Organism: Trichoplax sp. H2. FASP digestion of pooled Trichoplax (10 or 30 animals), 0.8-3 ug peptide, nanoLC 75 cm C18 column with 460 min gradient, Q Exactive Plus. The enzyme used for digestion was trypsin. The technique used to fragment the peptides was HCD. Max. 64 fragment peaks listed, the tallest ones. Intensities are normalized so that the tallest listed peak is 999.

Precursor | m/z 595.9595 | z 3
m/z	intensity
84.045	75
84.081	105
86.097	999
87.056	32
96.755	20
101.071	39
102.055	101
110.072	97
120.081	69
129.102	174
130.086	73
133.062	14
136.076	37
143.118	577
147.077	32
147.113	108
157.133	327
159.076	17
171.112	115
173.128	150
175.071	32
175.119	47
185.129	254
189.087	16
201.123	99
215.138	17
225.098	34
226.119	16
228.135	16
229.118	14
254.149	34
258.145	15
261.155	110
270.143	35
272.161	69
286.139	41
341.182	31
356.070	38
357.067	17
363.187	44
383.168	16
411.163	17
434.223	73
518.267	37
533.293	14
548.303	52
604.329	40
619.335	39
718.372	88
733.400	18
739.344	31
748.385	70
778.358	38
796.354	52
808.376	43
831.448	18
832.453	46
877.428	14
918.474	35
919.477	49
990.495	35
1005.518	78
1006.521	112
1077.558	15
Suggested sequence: GLDASHSQIEEASSINK (0.99)
Modified residues: none | Calculated monoisotopic mass: 1784.8541 Da | Matched intensity: 66% | Cleavages seen: 9 of 16 | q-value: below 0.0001 | Precursor neutral mass: 1784.857 Da | Order not shown by the fragments: G1-L2, A4-Q8, S13-I15
Peak labels: immonium L/I = 86.097 | a2 = 143.118 | y1-H2O = 129.102 | int. SI-CO = 173.128 | b2 = 171.112 | y2 = 261.155 | y1 = 147.113 | immonium K-NH3 = 84.081 | immonium E = 102.055 | int. SI = 201.123 | immonium H = 110.072 | immonium E-H2O = 84.045 | y1-NH3 = 130.086 | y7 = 748.385 | y5 = 548.303 | b8 = 796.354 | y15++ = 808.376 | b3 = 286.139 | y6 = 619.335 | immonium Q = 101.071 | b8-H2O = 778.358 | y9 = 990.495 | int. SH = 225.098 | int. SS = 175.071 | immonium N = 87.056 | int. SS-CO = 147.077 | int. AS = 159.076 | int. DASH = 411.163 | int. ASHS = 383.168 | int. IN = 228.135 | a3 = 258.145 | int. LD = 229.118 | y8 = 877.428